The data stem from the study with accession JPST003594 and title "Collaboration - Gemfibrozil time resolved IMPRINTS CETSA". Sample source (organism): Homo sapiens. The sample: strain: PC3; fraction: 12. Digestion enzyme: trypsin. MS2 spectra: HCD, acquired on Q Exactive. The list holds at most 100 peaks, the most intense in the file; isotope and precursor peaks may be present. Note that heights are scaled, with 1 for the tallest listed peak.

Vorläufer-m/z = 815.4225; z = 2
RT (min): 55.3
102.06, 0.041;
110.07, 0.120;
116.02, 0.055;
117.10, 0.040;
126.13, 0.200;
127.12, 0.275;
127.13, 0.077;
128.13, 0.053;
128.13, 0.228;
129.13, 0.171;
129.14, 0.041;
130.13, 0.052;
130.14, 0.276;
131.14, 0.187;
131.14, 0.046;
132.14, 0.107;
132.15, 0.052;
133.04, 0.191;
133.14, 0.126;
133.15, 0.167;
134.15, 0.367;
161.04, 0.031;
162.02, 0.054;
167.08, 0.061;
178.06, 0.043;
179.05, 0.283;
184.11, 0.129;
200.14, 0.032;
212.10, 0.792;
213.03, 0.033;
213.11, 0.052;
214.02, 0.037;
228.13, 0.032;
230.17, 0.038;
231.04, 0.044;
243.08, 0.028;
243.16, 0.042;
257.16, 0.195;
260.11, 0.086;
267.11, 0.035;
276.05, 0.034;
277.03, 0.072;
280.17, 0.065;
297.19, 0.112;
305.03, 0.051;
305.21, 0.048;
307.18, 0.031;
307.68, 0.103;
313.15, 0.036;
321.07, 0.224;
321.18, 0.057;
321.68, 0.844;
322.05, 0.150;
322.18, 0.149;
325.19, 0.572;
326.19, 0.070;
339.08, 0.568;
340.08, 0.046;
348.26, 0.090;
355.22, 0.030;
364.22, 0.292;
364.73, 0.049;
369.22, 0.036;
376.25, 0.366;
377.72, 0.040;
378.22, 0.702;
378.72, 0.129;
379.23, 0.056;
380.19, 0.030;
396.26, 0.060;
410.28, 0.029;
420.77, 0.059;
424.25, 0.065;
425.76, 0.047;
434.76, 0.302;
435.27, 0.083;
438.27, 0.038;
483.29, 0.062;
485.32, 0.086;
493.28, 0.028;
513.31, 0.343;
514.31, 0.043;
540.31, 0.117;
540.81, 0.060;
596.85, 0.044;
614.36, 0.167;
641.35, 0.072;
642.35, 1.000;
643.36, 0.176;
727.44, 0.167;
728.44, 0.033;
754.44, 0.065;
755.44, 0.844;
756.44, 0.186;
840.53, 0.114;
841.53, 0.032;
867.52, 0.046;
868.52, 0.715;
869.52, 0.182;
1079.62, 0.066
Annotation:
  179.05 y1 +C(+57.02)
  339.08 y2 +C(+57.02)
  376.25 b1 +(+304.21)-A
  513.31 b2 +H
  642.35 b3 +E
  755.44 b4 +I
  868.52 b5 +L
  434.76 b5++
  483.29 b6++ +P
  1079.62 b7 +N
  540.31 b7++
  596.85 b8++ +L
  161.04 y1-H2O
  321.07 y2-H2O
  425.76 b5-H2O++
  348.26 a1
  485.32 a2
  614.36 a3
  727.44 a4
  840.53 a5
  184.11 int PN-CO
  200.14 int NL-CO
  212.10 int PN
  228.13 int NL
  260.11 int VC(+57.02)
  267.11 int HE
  325.19 int LPN
  380.19 int HEI
  424.25 int PNLV
  438.27 int ILPN
  493.28 int HEIL
  102.06 immonium E
  110.07 immonium H
  133.04 immonium C(cam)
  305.21 intact tag
  126.13 reporter
  127.12 reporter
  127.13 reporter
  128.13 reporter
  128.13 reporter
  129.13 reporter
  129.14 reporter
  130.13 reporter
  130.14 reporter
  131.14 reporter
  131.14 reporter
  132.14 reporter
  132.15 reporter
  133.14 reporter
  133.15 reporter
  134.15 reporter
  213.11 int PN isotope
  326.19 int LPN isotope
  340.08 y2 isotope
  435.27 b5++ isotope
  514.31 b2 isotope
  540.81 b7++ isotope
  643.36 b3 isotope
  728.44 a4 isotope
  756.44 b4 isotope
  841.53 a5 isotope
  869.52 b5 isotope
Sequence: (+304.21)-AHEILPNLVC(+57.02)C(+57.02), probability 99%
Molecular formula: C64[13C]7H117N17[15N]2O20S2
Mass error: -2.1 ppm
Matched intensity: 74%
Source protein: T-complex protein 1 subunit theta (CCT8, P50990)
Location: 139-149